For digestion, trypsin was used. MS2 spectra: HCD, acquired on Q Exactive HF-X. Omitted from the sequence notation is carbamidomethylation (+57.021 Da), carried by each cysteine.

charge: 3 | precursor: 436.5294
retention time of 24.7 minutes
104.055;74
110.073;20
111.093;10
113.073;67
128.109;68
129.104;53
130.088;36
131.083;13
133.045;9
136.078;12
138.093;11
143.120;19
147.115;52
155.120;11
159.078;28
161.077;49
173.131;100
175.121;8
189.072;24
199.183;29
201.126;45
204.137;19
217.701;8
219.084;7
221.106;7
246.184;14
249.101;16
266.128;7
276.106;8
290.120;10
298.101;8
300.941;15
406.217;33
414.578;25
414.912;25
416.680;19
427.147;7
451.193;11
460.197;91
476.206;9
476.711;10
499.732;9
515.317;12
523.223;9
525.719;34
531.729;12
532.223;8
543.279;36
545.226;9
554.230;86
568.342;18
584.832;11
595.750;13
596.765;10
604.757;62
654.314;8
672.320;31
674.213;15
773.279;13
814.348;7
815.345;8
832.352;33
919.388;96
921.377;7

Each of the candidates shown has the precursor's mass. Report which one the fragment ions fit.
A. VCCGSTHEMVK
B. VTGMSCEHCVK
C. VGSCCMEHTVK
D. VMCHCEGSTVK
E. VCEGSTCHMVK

Answer: B
Counting the matched b and y ions gives 3 for A, 13 for B, 3 for C, 3 for D and 3 for E.

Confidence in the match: 0.99
Fragment assignments: immonium M (104.055) | immonium H (110.073) | y1-H2O+ (129.104) | y1-NH3+ (130.088) | internal-TG-CO (131.083) | immonium C(cam) (133.045) | y1+ (147.115) | internal-TG (159.078) | internal-GM-CO (161.077) | a2+ (173.131) | internal-GM (189.072) | b2+ (201.126) | internal-MS (219.084) | y2+ (246.184) | internal-GMS (276.106) | internal-TGM (290.120) | internal-HC (298.101) | y3+ (406.217) | y6++ (416.680) | internal-CEH (427.147) | y7-H2O++ (451.193) | y7++ (460.197) | y8++ (525.719) | y4+ (543.279) | y9-H2O++ (545.226) | y9++ (554.230) | y10-H2O++ (595.750) | y10++ (604.757) | y5-H2O+ (654.314) | y5+ (672.320) | y6-H2O+ (814.348) | y6+ (832.352) | y7+ (919.388)